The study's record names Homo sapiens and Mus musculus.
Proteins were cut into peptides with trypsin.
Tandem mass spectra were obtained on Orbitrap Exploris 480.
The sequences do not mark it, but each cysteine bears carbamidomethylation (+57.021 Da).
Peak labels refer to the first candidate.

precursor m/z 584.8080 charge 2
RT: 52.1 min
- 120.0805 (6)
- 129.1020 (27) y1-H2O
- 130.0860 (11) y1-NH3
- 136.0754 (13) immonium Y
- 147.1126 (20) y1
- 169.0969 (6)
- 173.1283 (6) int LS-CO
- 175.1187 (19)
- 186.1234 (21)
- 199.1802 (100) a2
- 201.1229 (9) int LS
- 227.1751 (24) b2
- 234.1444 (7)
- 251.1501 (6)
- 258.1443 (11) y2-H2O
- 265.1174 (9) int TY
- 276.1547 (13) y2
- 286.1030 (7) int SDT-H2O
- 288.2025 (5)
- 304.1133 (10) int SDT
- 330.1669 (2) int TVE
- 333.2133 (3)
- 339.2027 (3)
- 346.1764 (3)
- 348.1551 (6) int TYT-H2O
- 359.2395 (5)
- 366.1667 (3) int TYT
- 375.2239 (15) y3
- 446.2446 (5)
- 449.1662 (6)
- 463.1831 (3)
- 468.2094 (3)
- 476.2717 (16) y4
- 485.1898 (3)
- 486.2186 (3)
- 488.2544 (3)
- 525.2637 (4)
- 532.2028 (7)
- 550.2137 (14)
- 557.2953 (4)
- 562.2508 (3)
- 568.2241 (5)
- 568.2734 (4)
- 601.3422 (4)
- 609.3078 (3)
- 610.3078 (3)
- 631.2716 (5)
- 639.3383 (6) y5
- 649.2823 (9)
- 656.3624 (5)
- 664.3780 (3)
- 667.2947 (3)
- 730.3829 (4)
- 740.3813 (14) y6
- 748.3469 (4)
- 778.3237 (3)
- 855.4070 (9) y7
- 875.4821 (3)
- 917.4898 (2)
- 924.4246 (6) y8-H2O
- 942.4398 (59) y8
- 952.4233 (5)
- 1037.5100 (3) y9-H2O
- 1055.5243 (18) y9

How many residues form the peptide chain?
A total of 10 residues.

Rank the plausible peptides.
ILSDTYTVEK, firm

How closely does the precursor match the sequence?
Since the calculated m/z is 584.8084, the error works out to -0.7 ppm.

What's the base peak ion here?
m/z 199.1802: a2, the first 2 residues (IL), charge 1+, minus CO.

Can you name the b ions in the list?
b2.